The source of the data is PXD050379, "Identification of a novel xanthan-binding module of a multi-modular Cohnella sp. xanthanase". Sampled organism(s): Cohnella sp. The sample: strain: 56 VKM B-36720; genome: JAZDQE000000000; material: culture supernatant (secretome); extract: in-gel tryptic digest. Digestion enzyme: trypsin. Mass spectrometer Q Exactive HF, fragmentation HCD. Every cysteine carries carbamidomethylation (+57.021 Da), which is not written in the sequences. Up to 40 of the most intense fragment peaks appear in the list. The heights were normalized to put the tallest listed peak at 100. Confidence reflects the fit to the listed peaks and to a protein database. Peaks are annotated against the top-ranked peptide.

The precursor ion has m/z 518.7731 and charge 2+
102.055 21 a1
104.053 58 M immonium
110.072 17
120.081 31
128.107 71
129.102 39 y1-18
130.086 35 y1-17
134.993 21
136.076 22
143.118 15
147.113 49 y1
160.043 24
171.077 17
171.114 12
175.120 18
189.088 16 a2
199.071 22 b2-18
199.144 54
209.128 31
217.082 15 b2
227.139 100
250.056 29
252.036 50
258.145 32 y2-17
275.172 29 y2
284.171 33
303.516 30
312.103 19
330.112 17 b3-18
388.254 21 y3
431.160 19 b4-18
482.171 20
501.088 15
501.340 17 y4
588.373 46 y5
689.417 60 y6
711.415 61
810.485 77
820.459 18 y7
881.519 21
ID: ESMTSLIQK
Conf.: almost certain
Modified residues: none; Elemental formula: C43H77N11O16S; Precursor mass error: +4.4 ppm; Matched intensity: 39%; Bonds covered: 7 of 8; Measured neutral mass: 1035.532 Da; Order taken from the database: E1-S2